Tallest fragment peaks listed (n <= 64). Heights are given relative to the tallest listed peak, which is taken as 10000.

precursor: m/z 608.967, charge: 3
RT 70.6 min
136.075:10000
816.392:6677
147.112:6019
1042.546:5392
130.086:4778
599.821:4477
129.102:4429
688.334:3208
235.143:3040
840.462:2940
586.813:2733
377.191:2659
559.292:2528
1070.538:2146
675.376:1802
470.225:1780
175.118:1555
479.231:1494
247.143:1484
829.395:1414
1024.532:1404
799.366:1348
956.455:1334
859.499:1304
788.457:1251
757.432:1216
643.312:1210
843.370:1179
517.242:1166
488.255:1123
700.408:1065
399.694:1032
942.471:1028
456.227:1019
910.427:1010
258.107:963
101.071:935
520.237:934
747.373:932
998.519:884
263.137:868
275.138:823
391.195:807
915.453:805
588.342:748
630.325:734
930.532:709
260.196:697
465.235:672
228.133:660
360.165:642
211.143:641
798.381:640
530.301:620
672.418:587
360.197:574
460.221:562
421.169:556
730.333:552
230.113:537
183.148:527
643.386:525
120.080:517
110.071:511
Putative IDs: {"VYQELNYVQEAQNAR": "99%"}
Explained intensity: 35% | Backbone bonds with an ion: 10 of 14 | Precursor neutral mass: 1823.879 Da
Peak identities: 101.07 = immonium Q; 136.08 = immonium Y; 175.12 = y1; 235.14 = a2; 263.14 = b2; 360.20 = y3; 391.20 = b3; 399.69 = y7-H2O(2+); 421.17 = int. YQE; 488.26 = y4; 520.24 = b4; 559.29 = y5; 688.33 = y6; 730.33 = b6-NH3; 798.38 = y7-H2O; 799.37 = y7-NH3; 816.39 = y7; 910.43 = b7; 915.45 = y8
Probably mixed in: AGSAAALSSLVNR [z=2] - 588.34 = y5; 675.38 = y6; 788.46 = y7; 859.50 = y8; 930.53 = y9; 1042.55 = b12

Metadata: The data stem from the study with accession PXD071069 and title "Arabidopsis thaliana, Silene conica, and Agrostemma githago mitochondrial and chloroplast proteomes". The study asks how loss of mitochondrial tRNA and ribosomal protein genes has reshaped the mitochondrial translation machinery, by comparing proteomes of purified mitochondria, purified chloroplasts and total leaf tissue across flowering plants with different mitochondrial gene content. Two biological replicates were taken per species and sample type. This subset holds the Arabidopsis thaliana purified chloroplast replicates. Sample details: organism: Arabidopsis thaliana; strain: Col-0; material: purified chloroplasts from rosette leaves; time: about 9 weeks after sowing; medium: potting mix, short day (10 h light); extract: PreOmics iST lysis, S-trap tryptic digest. Proteins were cut into peptides with trypsin. Which instrument and fragmentation? Q Exactive HF and HCD.